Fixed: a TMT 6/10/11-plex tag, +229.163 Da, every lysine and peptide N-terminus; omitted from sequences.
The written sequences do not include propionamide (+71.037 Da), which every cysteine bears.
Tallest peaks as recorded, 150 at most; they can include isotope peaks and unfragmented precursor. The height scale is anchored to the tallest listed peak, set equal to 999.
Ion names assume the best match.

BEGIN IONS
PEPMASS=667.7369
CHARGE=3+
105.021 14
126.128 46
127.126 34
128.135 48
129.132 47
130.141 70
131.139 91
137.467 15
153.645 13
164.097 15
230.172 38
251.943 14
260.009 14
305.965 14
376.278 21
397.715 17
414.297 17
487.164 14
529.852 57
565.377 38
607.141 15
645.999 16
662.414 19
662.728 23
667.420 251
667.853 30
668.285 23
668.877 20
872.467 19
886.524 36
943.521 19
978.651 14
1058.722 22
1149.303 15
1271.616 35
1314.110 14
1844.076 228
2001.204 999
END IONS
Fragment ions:
reporter 126.128
reporter 127.126
reporter 128.135
reporter 129.132
reporter 130.141
reporter 131.139
tag ion 230.172
y1 376.278
b2 414.297
y5^2 529.852
y6^2 565.377
b6 872.467
b7 943.521
y5 1058.722
precursor 2001.204
Hits:
* AINSQEAPVKEK	0.90
Modifications: only the fixed ones
Calculated mass: 2000.1875 Da
Mass error: +0.7 ppm
Intensity explained: 64%

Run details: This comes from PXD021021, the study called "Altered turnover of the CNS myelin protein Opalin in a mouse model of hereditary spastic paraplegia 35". Species: Mus musculus. The sample: material: brain myelin; mixed conditions: wild type and FA2H knockout at 6, 13 and 17 months. The peptides come from proteins digested with trypsin. Data acquired on LTQ Orbitrap Velos. Charge deconvolution was applied to those fragments whose charge was readable.